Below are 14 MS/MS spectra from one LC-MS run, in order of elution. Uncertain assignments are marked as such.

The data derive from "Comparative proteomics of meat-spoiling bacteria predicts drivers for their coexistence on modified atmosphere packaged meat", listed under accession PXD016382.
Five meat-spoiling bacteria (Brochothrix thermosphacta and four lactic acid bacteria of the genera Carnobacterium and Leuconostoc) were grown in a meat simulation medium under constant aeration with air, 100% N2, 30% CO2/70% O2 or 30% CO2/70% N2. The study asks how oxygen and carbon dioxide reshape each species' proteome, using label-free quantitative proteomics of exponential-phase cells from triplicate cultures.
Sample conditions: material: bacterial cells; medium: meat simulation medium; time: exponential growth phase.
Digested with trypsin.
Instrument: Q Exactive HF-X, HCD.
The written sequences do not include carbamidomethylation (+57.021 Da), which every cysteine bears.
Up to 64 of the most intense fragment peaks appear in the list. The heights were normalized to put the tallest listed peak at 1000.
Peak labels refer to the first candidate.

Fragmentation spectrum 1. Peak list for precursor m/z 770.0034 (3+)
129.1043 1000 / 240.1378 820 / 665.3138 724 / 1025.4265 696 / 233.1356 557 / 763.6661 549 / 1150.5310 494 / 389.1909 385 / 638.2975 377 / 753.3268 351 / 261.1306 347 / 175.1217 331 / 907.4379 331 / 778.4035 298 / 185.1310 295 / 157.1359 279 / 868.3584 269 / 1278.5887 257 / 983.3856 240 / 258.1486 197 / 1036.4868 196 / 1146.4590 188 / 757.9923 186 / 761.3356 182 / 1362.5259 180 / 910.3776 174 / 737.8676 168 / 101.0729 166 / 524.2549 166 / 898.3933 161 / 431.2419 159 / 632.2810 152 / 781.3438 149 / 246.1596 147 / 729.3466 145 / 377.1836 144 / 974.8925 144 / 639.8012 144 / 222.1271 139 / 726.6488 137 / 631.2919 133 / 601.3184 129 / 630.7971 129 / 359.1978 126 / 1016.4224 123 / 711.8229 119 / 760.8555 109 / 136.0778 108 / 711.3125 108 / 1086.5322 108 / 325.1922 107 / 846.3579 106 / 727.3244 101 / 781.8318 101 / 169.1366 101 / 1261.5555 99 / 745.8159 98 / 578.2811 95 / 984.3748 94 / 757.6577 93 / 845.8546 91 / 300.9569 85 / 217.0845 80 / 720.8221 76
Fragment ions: 175.12: y1 +R | 377.18: y3 +SD | 524.25: y4 +F | 638.30: y5 +N | 753.33: y6 +N(deam) | 868.36: y7 +D | 983.39: y8 +D | 1146.46: y9 +Y | 1362.53: y11 +SE | 745.82: y12^2 +K | 845.85: y14^2 +EA | 910.38: y15^2 +E | 974.89: y16^2 +E | 1025.43: y17^2 +T | 726.65: y18^3 +K | 258.15: b2 +EK | 359.20: b3 +T | 1016.42: y17-18^2 | 240.14: b2-18 | 711.31: b12-18^2 | 763.67: parent-18^3 | 136.08: immonium Y | 846.36: y14^2 isotope
First choice: EKTEEEAKSEYDDN(deam)NFSDR with an M+1 precursor - likely, 70%

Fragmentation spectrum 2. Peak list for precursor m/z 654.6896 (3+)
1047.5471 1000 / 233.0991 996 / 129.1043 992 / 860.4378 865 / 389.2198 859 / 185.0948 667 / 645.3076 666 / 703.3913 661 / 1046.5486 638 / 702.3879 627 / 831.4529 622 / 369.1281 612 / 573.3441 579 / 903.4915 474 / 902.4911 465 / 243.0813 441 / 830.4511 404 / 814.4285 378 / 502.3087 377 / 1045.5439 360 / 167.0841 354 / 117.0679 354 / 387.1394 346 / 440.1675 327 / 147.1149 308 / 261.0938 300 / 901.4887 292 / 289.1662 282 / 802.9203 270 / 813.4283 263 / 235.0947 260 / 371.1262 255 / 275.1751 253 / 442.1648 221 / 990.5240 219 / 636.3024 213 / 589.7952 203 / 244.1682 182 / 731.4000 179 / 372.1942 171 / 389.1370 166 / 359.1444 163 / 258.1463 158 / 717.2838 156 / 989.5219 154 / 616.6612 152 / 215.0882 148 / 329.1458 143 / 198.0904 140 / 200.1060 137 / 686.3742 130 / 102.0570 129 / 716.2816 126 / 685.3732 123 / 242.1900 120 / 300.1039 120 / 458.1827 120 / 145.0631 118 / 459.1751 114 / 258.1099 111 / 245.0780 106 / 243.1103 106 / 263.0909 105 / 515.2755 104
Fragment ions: 289.17: y2 +NR | 802.92: y14^2 | 860.44: y15^2 +D | 616.66: y16^3 +K | 242.19: b2 +LK | 515.28: b5 +DGT | 258.15: b5^2 | 686.37: b12^2
First choice: LKDGTVRPNYVQVSDNR with an M+1 precursor - unlikely, 35%

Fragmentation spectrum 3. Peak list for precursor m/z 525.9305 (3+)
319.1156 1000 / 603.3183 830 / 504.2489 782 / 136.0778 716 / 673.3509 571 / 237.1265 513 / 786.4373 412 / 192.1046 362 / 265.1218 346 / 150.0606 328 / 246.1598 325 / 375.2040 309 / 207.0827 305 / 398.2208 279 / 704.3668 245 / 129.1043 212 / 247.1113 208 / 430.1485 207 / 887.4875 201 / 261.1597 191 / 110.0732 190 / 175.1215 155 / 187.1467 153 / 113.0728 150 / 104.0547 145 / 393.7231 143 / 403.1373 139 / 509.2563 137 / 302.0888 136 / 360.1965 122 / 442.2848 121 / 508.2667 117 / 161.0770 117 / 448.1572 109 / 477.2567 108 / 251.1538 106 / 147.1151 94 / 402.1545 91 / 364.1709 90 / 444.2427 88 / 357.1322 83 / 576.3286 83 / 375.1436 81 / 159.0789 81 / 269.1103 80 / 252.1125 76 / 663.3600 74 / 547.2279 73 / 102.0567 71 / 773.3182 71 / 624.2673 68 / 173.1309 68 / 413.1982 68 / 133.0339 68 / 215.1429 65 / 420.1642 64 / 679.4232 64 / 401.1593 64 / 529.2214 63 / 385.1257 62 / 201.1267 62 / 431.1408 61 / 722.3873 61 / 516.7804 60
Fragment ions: 147.12: y1 +K | 364.17: y3 +CG | 477.26: y4 +L | 576.33: y5 +V | 663.36: y6 +S | 504.25: y9^2 +ENT | 251.15: b2 +HL | 129.10: y1-18 | 102.06: immonium E | 110.07: immonium H
First choice: HLSETENTSVLCGK with an M+1 precursor - likely, 80%

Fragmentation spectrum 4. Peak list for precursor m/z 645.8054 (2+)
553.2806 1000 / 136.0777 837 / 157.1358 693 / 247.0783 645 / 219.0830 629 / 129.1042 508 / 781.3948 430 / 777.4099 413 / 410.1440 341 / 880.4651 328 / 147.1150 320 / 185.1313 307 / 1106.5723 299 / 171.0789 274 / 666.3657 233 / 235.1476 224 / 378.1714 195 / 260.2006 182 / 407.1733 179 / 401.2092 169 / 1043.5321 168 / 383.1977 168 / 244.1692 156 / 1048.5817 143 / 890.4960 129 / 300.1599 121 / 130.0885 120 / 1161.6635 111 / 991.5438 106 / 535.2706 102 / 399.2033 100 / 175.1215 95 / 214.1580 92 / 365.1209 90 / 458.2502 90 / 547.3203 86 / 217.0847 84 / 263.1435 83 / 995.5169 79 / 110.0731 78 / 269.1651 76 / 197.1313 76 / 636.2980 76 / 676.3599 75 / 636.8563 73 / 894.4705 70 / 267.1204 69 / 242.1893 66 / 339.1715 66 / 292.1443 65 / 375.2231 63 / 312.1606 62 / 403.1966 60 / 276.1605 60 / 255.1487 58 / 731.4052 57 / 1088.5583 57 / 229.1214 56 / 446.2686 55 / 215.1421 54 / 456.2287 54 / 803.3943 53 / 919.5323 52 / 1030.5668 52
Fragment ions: 147.12: y1 +K | 399.20: y3 +HD | 456.23: y4 +G | 553.28: y5 +P | 666.37: y6 +I | 781.39: y7 +D | 880.47: y8 +V | 1043.53: y9 +Y | 247.08: b2 +DM | 410.14: b3 +Y | 129.10: y1-18 | 130.09: y1-17 | 535.27: y5-18 | 219.08: a2 | 636.30: parent-18^2 | 229.12: int DI | 235.15: int YV-28 | 263.14: int YV | 292.14: int PGH | 378.17: int YVD | 383.20: int DIPG | 407.17: int PGHD | 110.07: immonium H | 136.08: immonium Y
First choice: DMYVDIPGHDK with an M+1 precursor - confident, 99%
Modified residues: none
Formula: C56H84N14O19S
Theoretical neutral mass: 1288.5758 Da
Explained intensity: 58%
Bond coverage: 8 of 10
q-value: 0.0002
Order taken from the database: D1-M2, H9-D10

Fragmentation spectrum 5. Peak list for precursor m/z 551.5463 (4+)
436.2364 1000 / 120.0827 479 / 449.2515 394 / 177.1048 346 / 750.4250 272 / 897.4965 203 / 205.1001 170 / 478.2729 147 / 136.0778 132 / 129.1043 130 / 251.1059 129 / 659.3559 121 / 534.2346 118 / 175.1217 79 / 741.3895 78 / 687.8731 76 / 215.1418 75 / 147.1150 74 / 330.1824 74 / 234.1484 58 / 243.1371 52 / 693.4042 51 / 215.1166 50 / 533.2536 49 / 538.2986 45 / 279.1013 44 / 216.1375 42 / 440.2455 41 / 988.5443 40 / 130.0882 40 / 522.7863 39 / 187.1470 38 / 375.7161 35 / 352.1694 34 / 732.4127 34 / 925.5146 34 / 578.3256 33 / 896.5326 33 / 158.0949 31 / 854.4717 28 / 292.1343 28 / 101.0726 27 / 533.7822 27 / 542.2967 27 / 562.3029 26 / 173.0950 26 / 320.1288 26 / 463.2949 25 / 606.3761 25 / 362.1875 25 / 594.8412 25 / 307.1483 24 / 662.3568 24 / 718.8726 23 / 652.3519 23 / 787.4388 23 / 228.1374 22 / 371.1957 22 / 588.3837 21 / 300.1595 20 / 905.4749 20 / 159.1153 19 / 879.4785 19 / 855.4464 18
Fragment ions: 147.12: y1 +K | 463.29: y4 +TSK | 578.33: y5 +D | 741.39: y6 +Y | 371.20: y6^2 | 854.47: y7 +L | 925.51: y8 +A | 243.14: b2 +IE | 129.10: y1-18 | 130.09: y1-17 | 362.19: y6-18^2 | 215.14: a2 | 101.07: immonium Q | 136.08: immonium Y
First choice: IEATTNKEVYQALYDTSKK with an M+1 precursor - probable, 85%
Modified residues: none
Formula: C97H156N24O34
Theoretical neutral mass: 2201.1216 Da
Explained intensity: 14%
Bond coverage: 7 of 18
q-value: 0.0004
Order taken from the database: I1-E2, A3-Q11, T16-K18

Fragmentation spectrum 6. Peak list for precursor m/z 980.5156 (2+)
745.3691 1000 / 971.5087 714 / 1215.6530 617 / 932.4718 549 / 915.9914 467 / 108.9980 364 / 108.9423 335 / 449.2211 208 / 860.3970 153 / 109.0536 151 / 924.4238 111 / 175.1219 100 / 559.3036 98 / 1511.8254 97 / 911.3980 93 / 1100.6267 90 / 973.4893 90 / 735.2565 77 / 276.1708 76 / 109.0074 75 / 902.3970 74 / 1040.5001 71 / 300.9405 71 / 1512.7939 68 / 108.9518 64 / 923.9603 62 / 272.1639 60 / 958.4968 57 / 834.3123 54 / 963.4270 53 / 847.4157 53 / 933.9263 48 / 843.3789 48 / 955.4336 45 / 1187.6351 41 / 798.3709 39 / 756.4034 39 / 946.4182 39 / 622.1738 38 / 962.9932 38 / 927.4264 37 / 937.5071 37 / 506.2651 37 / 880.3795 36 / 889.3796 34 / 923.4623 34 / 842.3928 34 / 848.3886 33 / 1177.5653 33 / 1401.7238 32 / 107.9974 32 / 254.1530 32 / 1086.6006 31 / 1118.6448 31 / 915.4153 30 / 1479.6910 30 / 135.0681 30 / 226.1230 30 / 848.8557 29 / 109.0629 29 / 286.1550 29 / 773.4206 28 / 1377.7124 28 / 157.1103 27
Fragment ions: 175.12: y1 +R | 559.30: y6 | 745.37: y8 +GE | 860.40: y9 +N(deam) | 973.49: y10 +L | 756.40: y15^2 | 915.99: y17^2 +YR | 449.22: b3 +EYR | 1100.63: b9 | 1215.65: b10 +N(deam) | 1401.72: b12 +GE | 157.11: y1-18 | 286.16: y3-17 | 842.39: y9-18 | 843.38: y9-17 | 971.51: parent-18^2 | 226.12: int PQ
First choice: EYRPQVTILN(deam)GENAAAGR - probable, 85%
Modified residues: deamidation on N10
Formula: C83H134N26O29
Theoretical neutral mass: 1958.9810 Da
Explained intensity: 52%
Bond coverage: 7 of 17
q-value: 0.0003
Order taken from the database: Y2-R3, P4-I8, G11-E12, N13-G17

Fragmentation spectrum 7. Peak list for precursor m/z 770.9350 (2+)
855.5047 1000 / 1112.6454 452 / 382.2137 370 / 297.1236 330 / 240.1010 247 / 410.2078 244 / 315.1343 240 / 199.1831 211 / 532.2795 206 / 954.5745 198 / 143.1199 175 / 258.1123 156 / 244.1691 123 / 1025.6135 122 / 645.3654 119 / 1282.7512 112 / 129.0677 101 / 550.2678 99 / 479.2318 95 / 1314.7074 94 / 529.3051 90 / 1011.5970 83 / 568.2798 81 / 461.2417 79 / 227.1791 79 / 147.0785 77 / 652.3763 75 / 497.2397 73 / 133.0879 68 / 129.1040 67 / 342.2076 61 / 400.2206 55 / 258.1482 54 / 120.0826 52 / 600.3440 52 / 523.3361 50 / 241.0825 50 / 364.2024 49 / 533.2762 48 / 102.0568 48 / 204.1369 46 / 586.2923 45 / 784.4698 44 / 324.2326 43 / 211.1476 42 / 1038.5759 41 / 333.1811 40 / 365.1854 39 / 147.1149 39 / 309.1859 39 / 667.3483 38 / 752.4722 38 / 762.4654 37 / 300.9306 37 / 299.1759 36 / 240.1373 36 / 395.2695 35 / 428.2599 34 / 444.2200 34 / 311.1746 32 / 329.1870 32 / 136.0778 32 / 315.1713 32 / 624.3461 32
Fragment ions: 147.11: y1 +K | 204.14: y2 +G | 333.18: y3 +E | 461.24: y4 +Q | 532.28: y5 +A | 645.37: y6 +I | 855.50: y8 +PI | 428.26: y8^2 | 954.57: y9 +V | 1025.61: y10 +A | 1112.65: y11 +S | 1282.75: y13 +GI | 258.11: b2 +EQ | 315.13: b3 +G | 586.29: b6 +ISA | 129.10: y1-18 | 315.17: y3-18 | 240.10: b2-18 | 241.08: b2-17 | 297.12: b3-18 | 410.21: b4-18 | 497.24: b5-18 | 568.28: b6-18 | 667.35: b7-18 | 102.06: a1 | 199.18: int II-28 | 211.15: int PI | 227.18: int II | 240.14: int GIS-18 | 258.15: int GIS | 299.18: int QGI | 324.23: int PII | 329.19: int GISA | 395.27: int PIIA | 652.38: int PIIAQE
First choice: EQGISAVPIIAQEGK with an M+1 precursor - confident, 99%
Modified residues: none
Formula: C67H114N18O23
Theoretical neutral mass: 1538.8304 Da
Explained intensity: 69%
Bond coverage: 12 of 14
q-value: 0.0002
Order taken from the database: E1-Q2, P8-I9

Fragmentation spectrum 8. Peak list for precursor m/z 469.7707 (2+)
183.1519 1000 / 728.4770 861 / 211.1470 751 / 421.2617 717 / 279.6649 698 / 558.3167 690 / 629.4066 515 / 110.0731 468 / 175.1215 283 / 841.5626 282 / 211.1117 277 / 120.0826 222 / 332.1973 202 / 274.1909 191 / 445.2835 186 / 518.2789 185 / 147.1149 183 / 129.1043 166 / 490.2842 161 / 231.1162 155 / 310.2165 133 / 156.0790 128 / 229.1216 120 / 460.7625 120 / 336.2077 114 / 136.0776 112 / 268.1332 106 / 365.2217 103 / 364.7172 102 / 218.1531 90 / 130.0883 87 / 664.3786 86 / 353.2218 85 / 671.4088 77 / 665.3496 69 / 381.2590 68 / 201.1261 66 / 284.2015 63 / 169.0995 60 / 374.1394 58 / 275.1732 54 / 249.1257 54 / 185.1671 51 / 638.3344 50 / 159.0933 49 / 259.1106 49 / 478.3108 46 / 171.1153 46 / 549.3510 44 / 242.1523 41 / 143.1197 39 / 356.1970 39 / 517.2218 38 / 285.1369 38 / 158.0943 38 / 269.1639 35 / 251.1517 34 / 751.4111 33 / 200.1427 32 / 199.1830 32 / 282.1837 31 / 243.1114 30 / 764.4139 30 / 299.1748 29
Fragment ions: 175.12: y1 +R | 274.19: y2 +V | 421.26: y3 +F | 558.32: y4 +H | 279.66: y4^2 | 671.41: y5 +L | 336.21: y5^2 | 364.72: y6^2 +G | 211.11: b2 +LN(-nh3) | 268.13: b3 +G | 518.28: b5 +LH | 665.35: b6 +F | 764.41: b7 +V | 158.09: y1-17 | 490.28: a5 | 460.76: parent-18^2 | 143.12: int GL-28 | 171.12: int GL | 251.15: int LH | 285.14: int HF | 110.07: immonium H | 120.08: immonium F
First choice: LN(-nh3)GLHFVR - likely, 75%

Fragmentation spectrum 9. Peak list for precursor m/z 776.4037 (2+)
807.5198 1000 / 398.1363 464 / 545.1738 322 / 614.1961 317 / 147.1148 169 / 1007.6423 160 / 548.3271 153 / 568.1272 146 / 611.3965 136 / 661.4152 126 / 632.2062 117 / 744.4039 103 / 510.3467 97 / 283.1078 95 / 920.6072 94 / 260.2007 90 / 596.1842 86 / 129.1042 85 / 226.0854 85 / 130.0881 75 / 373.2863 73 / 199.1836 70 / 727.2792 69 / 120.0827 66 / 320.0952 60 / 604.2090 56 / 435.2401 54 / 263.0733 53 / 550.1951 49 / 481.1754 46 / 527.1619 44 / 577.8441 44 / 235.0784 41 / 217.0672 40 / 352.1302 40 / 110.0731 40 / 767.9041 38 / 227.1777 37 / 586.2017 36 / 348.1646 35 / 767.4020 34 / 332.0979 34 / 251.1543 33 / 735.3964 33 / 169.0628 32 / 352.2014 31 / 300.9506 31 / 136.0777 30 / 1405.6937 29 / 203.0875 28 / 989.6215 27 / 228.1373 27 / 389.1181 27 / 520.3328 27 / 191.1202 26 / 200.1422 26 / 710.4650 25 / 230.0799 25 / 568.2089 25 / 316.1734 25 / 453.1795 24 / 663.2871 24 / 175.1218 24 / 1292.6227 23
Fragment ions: 147.11: y1 +K | 260.20: y2 +L | 373.29: y3 +L | 510.35: y4 +H | 611.40: y5 +T | 710.47: y6 +V | 807.52: y7 +P | 920.61: y8 +L | 1007.64: y9 +S | 577.84: y10^2 +M(ox) | 169.06: b2 +AN(-nh3) | 226.09: b3 +G | 283.11: b4 +G | 398.14: b5 +D | 545.17: b6 +M(ox) | 632.21: b7 +S | 1292.62: b13 | 1405.69: b14 +L | 129.10: y1-18 | 130.09: y1-17 | 989.62: y9-18 | 481.18: b6-64 | 527.16: b6-18 | 568.21: b7-64 | 614.20: b7-18 | 727.28: b8-18 | 604.21: a7 | 744.40: parent-64^2 | 767.40: parent-18^2 | 199.18: int LL-28 | 217.07: int M(ox)S-18 | 227.18: int LL | 230.08: int GGD | 235.08: int M(ox)S | 251.15: int HL | 263.07: int DM(ox) | 320.10: int GDM(ox) | 348.16: int M(ox)SL | 352.20: int THL | 435.24: int PVTH | 548.33: int PVTHL | 661.42: int PVTHLL | 110.07: immonium H | 767.90: parent-18^2 isotope
First choice: AN(-nh3)GGDM(ox)SLPVTHLLK - likely, 70%

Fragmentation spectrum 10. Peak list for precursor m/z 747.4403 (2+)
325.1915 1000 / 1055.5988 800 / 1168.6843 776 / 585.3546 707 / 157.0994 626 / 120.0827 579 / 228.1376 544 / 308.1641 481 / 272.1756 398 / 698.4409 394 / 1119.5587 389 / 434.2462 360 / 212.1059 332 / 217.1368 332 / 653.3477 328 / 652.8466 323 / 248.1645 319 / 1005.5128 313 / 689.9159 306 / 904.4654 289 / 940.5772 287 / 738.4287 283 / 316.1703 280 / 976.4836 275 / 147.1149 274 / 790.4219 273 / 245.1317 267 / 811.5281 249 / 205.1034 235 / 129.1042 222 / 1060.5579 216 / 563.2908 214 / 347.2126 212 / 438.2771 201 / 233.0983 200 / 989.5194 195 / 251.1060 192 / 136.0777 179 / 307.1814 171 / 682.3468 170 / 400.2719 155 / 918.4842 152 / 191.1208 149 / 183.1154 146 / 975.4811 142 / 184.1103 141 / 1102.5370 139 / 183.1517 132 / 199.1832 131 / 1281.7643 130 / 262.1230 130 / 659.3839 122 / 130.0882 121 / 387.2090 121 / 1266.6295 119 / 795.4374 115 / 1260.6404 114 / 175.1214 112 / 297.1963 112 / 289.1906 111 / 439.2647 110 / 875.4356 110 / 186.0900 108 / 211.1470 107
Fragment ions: 175.12: y1 +R | 272.18: y2 +P | 400.27: y3 +K | 585.35: y5 +GQ | 698.44: y6 +I | 811.53: y7 +L | 940.58: y8 +E | 1055.60: y9 +D | 1168.68: y10 +L | 1281.76: y11 +I | 689.92: y12^2 +P | 212.11: b2 +NP | 325.19: b3 +I | 438.28: b4 +L | 682.35: b6 +DE | 795.44: b7 +L | 307.18: b3-18 | 308.16: b3-17 | 184.11: a2 | 297.20: a3 | 738.43: parent-17^2 | 183.15: int PI-28 | 186.09: int GQ | 211.15: int PI | 439.26: int PILD
First choice: NPILDELIGQKPR with an M+1 precursor - confident, 99%
Modified residues: none
Formula: C66H113N19O20
Theoretical neutral mass: 1491.8409 Da
Explained intensity: 45%
Bond coverage: 11 of 12
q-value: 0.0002
Order taken from the database: G9-Q10

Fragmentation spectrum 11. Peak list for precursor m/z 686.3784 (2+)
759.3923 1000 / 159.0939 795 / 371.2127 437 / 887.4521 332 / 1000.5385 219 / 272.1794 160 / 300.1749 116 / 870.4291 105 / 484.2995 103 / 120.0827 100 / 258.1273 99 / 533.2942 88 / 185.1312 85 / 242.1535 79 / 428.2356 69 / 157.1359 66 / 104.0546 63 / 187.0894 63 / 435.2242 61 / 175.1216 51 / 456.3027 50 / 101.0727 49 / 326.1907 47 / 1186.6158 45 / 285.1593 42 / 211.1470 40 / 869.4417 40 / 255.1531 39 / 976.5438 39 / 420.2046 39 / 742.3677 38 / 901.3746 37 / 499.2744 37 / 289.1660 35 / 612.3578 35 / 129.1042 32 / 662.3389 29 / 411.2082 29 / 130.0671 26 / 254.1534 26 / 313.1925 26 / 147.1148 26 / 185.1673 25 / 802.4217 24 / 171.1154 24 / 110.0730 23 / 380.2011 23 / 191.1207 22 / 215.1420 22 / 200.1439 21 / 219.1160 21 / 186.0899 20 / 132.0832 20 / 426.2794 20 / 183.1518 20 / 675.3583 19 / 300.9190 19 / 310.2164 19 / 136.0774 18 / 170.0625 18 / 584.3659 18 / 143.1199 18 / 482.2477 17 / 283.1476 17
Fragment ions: 175.12: y1 +R | 289.17: y2 +N | 420.20: y3 +M | 533.29: y4 +L | 662.34: y5 +E | 759.39: y6 +P | 380.20: y6^2 | 887.45: y7 +Q | 1000.54: y8 +L | 1186.62: y9 +W | 185.13: b2 +LA | 371.21: b3 +W | 484.30: b4 +L | 612.36: b5 +Q | 742.37: y6-17 | 869.44: y7-18 | 870.43: y7-17 | 435.22: y7-18^2 | 157.14: a2 | 456.30: a4 | 584.37: a5 | 242.15: int LQ | 258.13: int AW | 272.18: int WL-28 | 300.17: int WL | 428.24: int WLQ | 499.27: int AWLQ | 101.07: immonium Q | 104.05: immonium M | 159.09: immonium W
First choice: LAWLQPELMNR with an M+1 precursor - confident, 99%
Modified residues: none
Formula: C62H99N17O16S
Theoretical neutral mass: 1369.7176 Da
Explained intensity: 82%
Bond coverage: 9 of 10
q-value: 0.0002
Order taken from the database: L1-A2

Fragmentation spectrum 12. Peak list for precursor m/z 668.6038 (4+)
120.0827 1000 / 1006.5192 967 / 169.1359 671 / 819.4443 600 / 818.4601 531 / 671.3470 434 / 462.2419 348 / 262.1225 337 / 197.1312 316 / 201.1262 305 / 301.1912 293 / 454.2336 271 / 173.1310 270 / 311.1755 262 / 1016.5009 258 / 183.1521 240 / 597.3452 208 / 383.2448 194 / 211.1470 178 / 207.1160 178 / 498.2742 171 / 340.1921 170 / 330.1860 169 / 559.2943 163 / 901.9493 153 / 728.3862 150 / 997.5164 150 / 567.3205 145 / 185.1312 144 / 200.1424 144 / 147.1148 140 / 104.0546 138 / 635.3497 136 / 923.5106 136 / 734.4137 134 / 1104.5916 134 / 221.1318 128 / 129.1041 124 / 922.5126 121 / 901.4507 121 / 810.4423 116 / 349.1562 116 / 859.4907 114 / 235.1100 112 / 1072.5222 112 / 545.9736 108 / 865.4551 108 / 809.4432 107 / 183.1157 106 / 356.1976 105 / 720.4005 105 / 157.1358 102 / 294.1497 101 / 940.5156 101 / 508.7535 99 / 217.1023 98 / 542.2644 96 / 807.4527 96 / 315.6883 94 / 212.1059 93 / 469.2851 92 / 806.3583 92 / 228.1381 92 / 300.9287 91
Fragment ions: 147.11: y1 +K | 383.24: y3 +HV | 498.27: y4 +D | 597.35: y5 +V | 728.39: y6 +M | 1072.52: y9 +TDQ | 901.45: y15^2 | 1006.52: y17^2 +PL | 671.35: y17^3 | 201.13: b2 +LS | 462.24: b4 +FN | 559.29: b5 +P | 129.10: y1-18 | 997.52: y17-18^2 | 183.12: b2-18 | 330.19: b3-18 | 542.26: b5-17 | 173.13: a2 | 311.18: int NPV | 340.19: int PLE | 349.16: int SFN | 104.05: immonium M | 120.08: immonium F | 901.95: y15^2 isotope
First choice: LSFNPVPLEETKEITDQMVDHVK with an M+2 precursor - confident, 99%
Modified residues: none
Formula: C118H189N29O39S
Theoretical neutral mass: 2668.3418 Da
Explained intensity: 46%
Bond coverage: 11 of 22
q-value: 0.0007
Order taken from the database: L1-S2, F3-N4, P7-L8, E9-I14, T15-Q17, H21-V22

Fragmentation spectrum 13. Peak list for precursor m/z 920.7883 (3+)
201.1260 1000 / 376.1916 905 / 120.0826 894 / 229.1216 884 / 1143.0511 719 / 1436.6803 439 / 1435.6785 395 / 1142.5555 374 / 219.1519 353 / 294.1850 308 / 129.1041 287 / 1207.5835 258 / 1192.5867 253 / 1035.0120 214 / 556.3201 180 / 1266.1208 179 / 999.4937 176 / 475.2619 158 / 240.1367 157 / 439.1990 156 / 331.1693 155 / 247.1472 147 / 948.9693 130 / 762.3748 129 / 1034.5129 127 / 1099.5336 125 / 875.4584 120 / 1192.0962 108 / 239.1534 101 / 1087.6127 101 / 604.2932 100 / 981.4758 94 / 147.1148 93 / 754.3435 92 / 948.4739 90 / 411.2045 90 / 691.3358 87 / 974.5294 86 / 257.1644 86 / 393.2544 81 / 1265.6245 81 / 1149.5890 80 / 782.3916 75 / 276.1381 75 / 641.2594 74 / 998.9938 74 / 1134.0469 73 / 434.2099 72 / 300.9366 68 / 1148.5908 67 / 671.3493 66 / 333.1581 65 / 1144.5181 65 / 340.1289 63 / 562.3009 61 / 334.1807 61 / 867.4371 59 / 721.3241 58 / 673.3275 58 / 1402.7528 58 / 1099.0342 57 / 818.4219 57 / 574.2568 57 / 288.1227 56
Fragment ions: 147.11: y1 +K | 294.19: y2 +F | 393.25: y3 +V | 556.32: y4 +Y | 671.35: y5 +D | 818.42: y6 +F | 981.48: y7 +Y | 1207.58: y9 +PE | 604.29: y9^2 | 1435.68: y11 +PM | 782.39: y12^2 +K | 948.47: y15^2 +GFQ | 998.99: y16^2 +T | 1034.51: y17^2 +A | 1099.03: y18^2 +E | 1142.56: y19^2 +S | 1192.10: y20^2 +V | 1265.62: y21^2 +F | 229.12: b2 +DI | 376.19: b3 +F | 475.26: b4 +V | 691.34: b6 +SE | 762.37: b7 +A | 129.10: y1-18 | 1134.05: y19-17^2 | 673.33: b6-18 | 201.13: a2 | 219.15: int FV-28 | 247.15: int FV | 257.16: int QK | 276.14: int FQ | 288.12: int SEA | 333.16: int GFQ | 334.18: int FVS | 434.21: int TGFQ | 120.08: immonium F | 948.97: y15^2 isotope | 999.49: y16^2 isotope | 1035.01: y17^2 isotope | 1099.53: y18^2 isotope | 1143.05: y19^2 isotope | 1266.12: y21^2 isotope | 1436.68: y11 isotope
First choice: DIFVSEATGFQKPMPEYFDYVFK with an M+2 precursor - probable, 90%; or DIFVSEATGFQ(deam)KPMPEYFDYVFK with an M+1 precursor - unlikely, 5%
Modified residues: none
Formula: C132H184N26O37S
Theoretical neutral mass: 2757.3036 Da
Explained intensity: 83%
Bond coverage: 17 of 22
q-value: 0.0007
Order taken from the database: D1-I2, G9-Q11, P13-M14, P15-E16

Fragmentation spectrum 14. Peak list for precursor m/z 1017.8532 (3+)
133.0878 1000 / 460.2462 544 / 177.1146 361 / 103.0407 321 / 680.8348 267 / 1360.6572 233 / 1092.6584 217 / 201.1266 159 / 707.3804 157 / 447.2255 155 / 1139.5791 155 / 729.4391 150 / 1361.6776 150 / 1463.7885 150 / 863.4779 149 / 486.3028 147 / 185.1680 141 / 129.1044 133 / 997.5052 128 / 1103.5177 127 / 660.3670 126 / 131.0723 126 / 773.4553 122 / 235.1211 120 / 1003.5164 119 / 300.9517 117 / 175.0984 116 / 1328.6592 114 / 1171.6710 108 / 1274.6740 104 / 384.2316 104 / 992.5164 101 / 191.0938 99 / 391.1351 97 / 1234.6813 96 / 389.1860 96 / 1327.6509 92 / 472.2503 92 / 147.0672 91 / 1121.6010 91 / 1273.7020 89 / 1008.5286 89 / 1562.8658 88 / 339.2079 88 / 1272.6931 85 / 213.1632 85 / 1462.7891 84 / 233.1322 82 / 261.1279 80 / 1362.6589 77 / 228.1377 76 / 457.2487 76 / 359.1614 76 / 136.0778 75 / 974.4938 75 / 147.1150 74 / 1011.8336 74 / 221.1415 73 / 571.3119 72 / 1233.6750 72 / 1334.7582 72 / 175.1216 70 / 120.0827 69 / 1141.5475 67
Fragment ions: 147.12: y1 +K | 447.23: y4 +GNE | 707.38: y6 +FL | 863.48: y8 +GV | 992.52: y9 +E | 1139.58: y10 +F | 1327.65: y12 +GM | 129.10: y1-18 | 1103.52: y19-18^2 | 177.11: b3-18^2 | 120.08: immonium F | 136.08: immonium Y | 1328.66: y12 isotope
First choice: LKEITIQAWSPYQ(deam)YGMFEGVFLGNEK with an M+2 precursor - possible, 40%; or LKEITIQ(deam)AWSPYQYGMFEGVFLGNEK with an M+2 precursor - unlikely, 35%; or LKEITIQAWSPYQYGMFEGVFLGNEK with an M+3 precursor - unlikely, 10%